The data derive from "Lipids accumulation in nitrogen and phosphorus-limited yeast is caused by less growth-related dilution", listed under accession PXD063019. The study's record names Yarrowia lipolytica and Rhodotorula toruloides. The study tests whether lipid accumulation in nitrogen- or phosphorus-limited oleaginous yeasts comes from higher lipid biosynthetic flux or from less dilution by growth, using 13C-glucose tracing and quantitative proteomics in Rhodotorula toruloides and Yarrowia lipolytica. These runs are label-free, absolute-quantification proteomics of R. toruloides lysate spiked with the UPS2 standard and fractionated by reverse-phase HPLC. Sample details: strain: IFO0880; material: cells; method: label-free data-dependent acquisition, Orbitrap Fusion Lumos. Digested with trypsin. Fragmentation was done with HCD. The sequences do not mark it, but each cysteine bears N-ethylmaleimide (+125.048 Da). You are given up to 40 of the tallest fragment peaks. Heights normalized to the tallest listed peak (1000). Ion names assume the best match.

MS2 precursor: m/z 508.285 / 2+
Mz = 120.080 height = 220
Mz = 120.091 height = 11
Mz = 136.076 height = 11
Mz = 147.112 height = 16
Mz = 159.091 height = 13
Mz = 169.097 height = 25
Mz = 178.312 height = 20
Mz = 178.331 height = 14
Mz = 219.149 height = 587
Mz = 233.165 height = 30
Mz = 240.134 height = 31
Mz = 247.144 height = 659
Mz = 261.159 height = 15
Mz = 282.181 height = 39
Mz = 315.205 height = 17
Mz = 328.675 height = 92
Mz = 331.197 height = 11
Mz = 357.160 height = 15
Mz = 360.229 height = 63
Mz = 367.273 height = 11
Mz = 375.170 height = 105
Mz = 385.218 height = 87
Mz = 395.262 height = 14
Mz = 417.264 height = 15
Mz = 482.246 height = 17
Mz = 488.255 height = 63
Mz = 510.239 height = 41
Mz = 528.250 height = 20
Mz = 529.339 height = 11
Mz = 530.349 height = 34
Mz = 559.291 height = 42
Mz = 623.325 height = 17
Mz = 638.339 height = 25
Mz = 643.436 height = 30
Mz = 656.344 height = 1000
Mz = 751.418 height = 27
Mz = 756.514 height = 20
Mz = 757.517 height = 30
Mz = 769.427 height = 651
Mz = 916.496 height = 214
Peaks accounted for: y1 = 147.112 | y2 = 375.170 | y3 = 488.255 | y4 = 559.291 | y5 = 656.344 | y5^2 = 328.675 | y6 = 769.427 | y6^2 = 385.218 | y7 = 916.496 | b2 = 247.144 | b3 = 360.229 | y2-H2O = 357.160 | a2 = 219.149 | PA internal = 169.097 | FL-CO internal = 233.165 | FL internal = 261.159 | LPA internal = 282.181 | PALC internal = 510.239 | imm. F = 120.080
Ranking:
- VFLPALCK (secure)
PTMs: only the fixed ones; Formula: C49H78N10O11S; Theoretical neutral mass: 1014.5572 Da; Intensity explained: 91%; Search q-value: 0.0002; Peptide ends: one end was not made by the enzyme